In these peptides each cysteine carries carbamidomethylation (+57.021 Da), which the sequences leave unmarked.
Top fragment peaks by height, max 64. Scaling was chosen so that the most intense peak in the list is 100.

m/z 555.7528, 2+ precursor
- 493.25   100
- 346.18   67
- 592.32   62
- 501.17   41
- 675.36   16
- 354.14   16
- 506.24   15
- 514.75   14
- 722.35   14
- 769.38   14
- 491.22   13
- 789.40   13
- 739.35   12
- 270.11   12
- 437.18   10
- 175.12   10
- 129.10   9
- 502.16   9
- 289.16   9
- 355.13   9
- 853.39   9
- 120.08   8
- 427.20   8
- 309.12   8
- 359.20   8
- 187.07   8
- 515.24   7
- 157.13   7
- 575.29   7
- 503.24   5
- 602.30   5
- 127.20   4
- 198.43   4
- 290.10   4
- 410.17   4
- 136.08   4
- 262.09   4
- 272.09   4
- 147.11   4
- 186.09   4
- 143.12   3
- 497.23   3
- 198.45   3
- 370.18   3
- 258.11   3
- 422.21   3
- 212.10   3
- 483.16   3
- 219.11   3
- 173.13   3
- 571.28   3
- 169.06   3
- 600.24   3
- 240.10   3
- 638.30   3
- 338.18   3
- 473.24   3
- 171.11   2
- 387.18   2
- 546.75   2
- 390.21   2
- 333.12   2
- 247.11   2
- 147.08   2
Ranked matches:
1. EGANM(ox)VFGGGR | high, 99%
Modifications: oxidation on M5
Chemical formula: C45H71N15O16S
Calculated monoisotopic mass: 1109.4924 Da
Mass error: -1.2 ppm
Explained intensity: 70%
Cleavages seen: 9 of 10
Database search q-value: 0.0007
Identified fragments: 120.08 (Imm-F), 169.06 (b2-H2O), 175.12 (y1), 186.09 (int AN), 187.07 (b2), 219.11 (int M(ox)V-CO), 240.10 (b3-H2O), 247.11 (int M(ox)V), 258.11 (b3), 262.09 (int NM(ox)), 289.16 (y3), 333.12 (int ANM(ox)), 338.18 (y7-CH4SO++), 346.18 (y4), 354.14 (b4-H2O), 355.13 (b4-NH3), 370.18 (y7++), 427.20 (y8++), 491.22 (y10++), 493.25 (y5), 501.17 (b5-H2O), 502.16 (b5-NH3), 546.75 (prec-H2O++), 575.29 (y6-NH3), 592.32 (y6), 600.24 (b6-H2O), 675.36 (y7-CH4SO), 739.35 (y7), 789.40 (y8-CH4SO), 853.39 (y8)

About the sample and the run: Cleaved with trypsin. The fragmentation method was HCD.